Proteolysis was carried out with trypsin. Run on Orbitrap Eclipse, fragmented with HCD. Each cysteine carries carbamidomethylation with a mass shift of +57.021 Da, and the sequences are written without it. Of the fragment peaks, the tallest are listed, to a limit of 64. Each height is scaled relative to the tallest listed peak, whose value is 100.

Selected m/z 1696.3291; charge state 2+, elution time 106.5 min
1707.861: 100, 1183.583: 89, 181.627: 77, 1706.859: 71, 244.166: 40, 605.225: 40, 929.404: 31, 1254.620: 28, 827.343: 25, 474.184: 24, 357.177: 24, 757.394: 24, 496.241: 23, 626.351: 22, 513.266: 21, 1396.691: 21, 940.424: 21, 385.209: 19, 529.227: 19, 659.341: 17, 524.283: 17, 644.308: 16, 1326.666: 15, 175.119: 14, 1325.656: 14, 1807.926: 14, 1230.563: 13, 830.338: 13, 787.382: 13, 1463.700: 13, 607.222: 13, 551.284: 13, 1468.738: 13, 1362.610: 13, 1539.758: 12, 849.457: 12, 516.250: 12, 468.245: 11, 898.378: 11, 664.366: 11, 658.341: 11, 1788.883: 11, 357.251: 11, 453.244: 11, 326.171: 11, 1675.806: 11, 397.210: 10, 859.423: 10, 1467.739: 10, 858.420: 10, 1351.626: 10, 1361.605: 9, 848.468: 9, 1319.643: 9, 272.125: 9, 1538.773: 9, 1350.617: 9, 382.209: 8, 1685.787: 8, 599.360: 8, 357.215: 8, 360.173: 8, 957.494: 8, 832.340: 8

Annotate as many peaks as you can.
244.17 y2+, 272.13 internal-DVG, 326.17 internal-PEV, 357.18 b3+, 357.25 y3+, 382.21 internal-PAAAA, 385.21 internal-DVGL, 397.21 internal-APEV, 453.24 internal-PAAAAA, 474.18 internal-PMGGM, 496.24 b5-NH3+, 513.27 b5+, 605.23 internal-PMGGMM, 626.35 b6+, 658.34 y6+, 757.39 b7+, 787.38 y7+, 858.42 y8+, 859.42 y8+ M+1, 957.49 y9+, 1183.58 y11+, 1230.56 b12+, 1254.62 y12+, 1325.66 y13+, 1326.67 y13+ M+1, 1361.61 b13+, 1362.61 b13+ M+1, 1396.69 y14+, 1467.74 y15+, 1468.74 y15+ M+1, 1538.77 y16+, 1685.79 b17+, 1706.86 y18+, 1707.86 y18+ M+1

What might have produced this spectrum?
- IQDVGLMPMGGMMPGAVPAAAAAAPEVAEGEDIPK - 0.99

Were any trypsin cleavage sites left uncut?
There are none.

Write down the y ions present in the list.
y2, y3, y6, y7, y8, y9, y11, y12, y13, y14, y15, y16 and y18.

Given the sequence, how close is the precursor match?
Since the calculated m/z is 1696.3239, the error works out to +3.1 ppm.

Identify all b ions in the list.
b3, b5, b6, b7, b12, b13 and b17.